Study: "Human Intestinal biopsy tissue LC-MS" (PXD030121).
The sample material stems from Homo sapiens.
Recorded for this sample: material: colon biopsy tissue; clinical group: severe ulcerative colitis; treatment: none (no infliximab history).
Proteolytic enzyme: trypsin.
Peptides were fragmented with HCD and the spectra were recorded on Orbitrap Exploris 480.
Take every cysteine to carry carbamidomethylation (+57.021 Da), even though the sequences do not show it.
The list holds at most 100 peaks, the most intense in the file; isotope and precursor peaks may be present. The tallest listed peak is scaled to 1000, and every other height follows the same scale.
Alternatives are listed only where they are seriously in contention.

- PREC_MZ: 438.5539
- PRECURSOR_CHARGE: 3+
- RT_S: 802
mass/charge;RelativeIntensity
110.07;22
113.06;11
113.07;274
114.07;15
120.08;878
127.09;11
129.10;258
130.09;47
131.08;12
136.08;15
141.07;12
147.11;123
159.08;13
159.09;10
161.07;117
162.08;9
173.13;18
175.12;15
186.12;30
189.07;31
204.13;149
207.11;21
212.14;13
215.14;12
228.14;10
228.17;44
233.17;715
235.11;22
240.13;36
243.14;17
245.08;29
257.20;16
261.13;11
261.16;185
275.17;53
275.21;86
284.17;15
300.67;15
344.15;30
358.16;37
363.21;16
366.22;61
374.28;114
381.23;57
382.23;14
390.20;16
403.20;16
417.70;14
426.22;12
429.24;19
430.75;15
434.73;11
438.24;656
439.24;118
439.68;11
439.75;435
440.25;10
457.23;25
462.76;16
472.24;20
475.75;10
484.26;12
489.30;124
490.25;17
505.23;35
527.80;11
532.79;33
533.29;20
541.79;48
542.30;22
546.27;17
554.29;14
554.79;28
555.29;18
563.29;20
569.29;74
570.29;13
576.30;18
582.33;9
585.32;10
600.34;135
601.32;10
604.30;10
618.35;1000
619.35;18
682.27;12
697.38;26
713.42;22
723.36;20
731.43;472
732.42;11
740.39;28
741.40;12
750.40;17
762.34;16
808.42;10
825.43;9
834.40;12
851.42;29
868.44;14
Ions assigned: 147.11 (y1 +K); 284.17 (y2 +H); 381.23 (y3 +P); 569.29 (y5 +GM); 740.39 (y6 +K[+43.0058]); 868.44 (y7 +Q); 434.73 (y7++); 484.26 (y8++ +V); 563.29 (y10++ +GT); 189.07 (b2 +GM); 129.10 (y1-H2O); 130.09 (y1-NH3); 363.21 (y3-H2O); 723.36 (y6-NH3); 851.42 (y7-NH3); 426.22 (y7-NH3++); 475.75 (y8-NH3++); 554.29 (y10-H2O++); 554.79 (y10-NH3++); 161.07 (a2); 110.07 (H immonium); 162.08 (a2 isotope); 555.29 (y10-NH3++ isotope); 570.29 (y5 isotope)
Candidate: GMGTVQK[+43.0058]GMPHK (low, 40%)